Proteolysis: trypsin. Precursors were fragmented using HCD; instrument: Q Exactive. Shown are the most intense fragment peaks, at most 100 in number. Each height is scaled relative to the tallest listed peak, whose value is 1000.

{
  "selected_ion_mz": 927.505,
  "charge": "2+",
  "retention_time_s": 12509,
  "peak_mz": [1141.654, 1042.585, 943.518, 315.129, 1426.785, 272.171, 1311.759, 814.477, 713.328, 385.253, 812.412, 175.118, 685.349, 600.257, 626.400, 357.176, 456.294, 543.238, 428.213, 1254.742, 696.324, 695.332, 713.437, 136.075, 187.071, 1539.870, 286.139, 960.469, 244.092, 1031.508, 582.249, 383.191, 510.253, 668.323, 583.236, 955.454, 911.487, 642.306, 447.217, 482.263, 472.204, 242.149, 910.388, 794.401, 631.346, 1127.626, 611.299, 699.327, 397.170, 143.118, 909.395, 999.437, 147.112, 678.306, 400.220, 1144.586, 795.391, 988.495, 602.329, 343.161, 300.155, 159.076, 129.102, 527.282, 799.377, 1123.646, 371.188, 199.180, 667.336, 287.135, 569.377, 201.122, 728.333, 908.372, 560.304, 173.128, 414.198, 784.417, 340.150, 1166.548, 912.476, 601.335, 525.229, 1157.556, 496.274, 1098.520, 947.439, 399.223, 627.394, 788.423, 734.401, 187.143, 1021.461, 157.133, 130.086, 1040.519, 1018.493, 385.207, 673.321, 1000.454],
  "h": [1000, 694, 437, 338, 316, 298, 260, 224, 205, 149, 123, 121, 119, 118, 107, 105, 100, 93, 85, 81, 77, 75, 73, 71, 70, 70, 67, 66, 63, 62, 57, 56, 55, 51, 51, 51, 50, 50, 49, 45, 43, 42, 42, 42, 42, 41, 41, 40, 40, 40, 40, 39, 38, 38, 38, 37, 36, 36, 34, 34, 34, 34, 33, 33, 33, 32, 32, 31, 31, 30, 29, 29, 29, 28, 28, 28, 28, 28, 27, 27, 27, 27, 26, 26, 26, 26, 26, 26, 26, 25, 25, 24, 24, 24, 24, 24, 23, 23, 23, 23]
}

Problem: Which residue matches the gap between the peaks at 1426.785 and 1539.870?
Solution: The spacing comes out at 113.085. That corresponds to leucine or isoleucine (L/I), residue mass 113.084.

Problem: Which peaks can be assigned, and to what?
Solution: y1 +R 175.118; y2 +P 272.171; y3 +L 385.253; y4 +A 456.294; y5 +L 569.377; y6 +G 626.400; y8 +TS 814.477; y9 +E 943.518; y10 +V 1042.585; y11 +V 1141.654; y12 +I 1254.742; y13 +G 1311.759; y14 +D 1426.785; y15 +L 1539.870; b2 +AD 187.071; b3 +Q 315.129; b4 +L 428.213; b5 +D 543.238; b6 +G 600.257; b8 +IV 812.412; b9 +V 911.487; b10 +E 1040.519; y11-H2O 1123.646; b5-H2O 525.229; b6-H2O 582.249; b6-NH3 583.236; b7-H2O 695.332; b7-NH3 696.324; b8-H2O 794.401; b8-NH3 795.391; a2 159.076; a3 287.135; a4 400.220; a8 784.417; int. QL 242.149; int. DQ 244.092; int. LDG 286.139; int. DQL 357.176; int. DGIV 385.207; int. LDGI 399.223; int. QLDG 414.198; int. DQLD 472.204

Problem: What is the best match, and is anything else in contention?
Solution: ADQLDGIVVETSGLALPR
Match probability: 0.99

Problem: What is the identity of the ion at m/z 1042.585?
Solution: The peak at m/z 1042.585 belongs to y10, i.e. the last 10 residues (VETSGLALPR), charge 1+.